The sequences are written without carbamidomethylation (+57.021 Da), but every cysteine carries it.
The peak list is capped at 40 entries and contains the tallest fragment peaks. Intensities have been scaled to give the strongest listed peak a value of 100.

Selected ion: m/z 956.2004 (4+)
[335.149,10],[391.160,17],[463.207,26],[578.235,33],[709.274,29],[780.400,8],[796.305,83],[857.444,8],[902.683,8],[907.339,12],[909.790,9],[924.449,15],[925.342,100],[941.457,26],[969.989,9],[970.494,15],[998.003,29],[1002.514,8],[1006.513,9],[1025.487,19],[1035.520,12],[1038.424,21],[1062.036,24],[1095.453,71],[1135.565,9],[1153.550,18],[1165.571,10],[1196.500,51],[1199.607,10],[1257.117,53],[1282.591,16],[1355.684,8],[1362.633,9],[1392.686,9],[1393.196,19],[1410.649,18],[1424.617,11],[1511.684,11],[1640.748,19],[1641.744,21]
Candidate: [Acetyl]-AAPEERDLTQEQTEKLLQFQDLTGIESMDQCR
How sure: near certain, 99%
Modifications: acetylation on the N-terminus | Calculated monoisotopic mass: 3820.7884 Da | Bonds covered: 22 of 31 | Neutral mass: 3820.772 Da
Fragment assignments: y7 925.34 | y6 796.31 | y9 1095.45 | b21++ 1257.12 | y10 1196.50 | y4 578.24 | y5 709.27 | b17++ 998.00 | y3 463.21 | b16++ 941.46 | b18++ 1062.04 | b14 M+1 1641.74 | y8 1038.42 | b14 1640.75 | b9 1025.49 | b24++ M+1 1393.20 | b12 1410.65 | b10 1153.55 | FQD internal 391.16 | b11 1282.59 | b8 924.45 | y7-H2O 907.34 | y12 1424.62 | b13 1511.68 | b20++ 1199.61 | y2 335.15 | b23+++ 909.79 | b19++ 1135.57 | b24++ 1392.69

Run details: Species in the dataset: Homo sapiens and Mus musculus. Proteins were subjected to digestion with trypsin. Mass spectrometer used: Q Exactive.